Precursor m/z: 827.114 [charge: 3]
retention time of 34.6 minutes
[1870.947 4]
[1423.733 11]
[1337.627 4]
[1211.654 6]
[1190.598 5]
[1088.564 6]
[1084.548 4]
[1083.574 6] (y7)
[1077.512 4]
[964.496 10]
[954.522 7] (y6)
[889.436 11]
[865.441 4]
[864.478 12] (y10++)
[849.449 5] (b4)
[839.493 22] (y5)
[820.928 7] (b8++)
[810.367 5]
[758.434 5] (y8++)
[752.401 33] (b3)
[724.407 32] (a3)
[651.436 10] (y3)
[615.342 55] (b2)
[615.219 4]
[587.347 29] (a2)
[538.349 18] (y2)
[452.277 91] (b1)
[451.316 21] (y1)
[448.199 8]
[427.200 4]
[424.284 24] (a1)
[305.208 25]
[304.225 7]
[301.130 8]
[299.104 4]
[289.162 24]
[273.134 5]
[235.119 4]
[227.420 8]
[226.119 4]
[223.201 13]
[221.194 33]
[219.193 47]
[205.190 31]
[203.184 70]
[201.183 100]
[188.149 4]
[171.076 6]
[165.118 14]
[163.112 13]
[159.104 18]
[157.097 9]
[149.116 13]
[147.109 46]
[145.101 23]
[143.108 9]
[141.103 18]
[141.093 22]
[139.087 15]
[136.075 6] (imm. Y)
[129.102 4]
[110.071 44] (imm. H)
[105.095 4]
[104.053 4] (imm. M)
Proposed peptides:
1) [+304.2054]-FYHPDK[+304.2054]EDGMLSK[+304.2054] - almost certain, 99%
Elemental formula: C91[13C]21H175N26[15N]3O31S; Calculated mass: 2478.3345 Da; Cleavages seen: 11 of 12; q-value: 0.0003

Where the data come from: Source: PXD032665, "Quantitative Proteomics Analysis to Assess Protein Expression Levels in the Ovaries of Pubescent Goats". The analysed material came from Capra hircus. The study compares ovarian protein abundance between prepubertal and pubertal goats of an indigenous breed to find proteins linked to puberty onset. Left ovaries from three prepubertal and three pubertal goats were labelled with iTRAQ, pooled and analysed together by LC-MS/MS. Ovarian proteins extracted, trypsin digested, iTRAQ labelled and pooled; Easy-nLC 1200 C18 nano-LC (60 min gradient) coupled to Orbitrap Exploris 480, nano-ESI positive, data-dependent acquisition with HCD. Sample details: strain: Anhui white goat; material: ovary; itraq mix: prepubertal and pubertal ovaries. The proteins were cleaved with trypsin.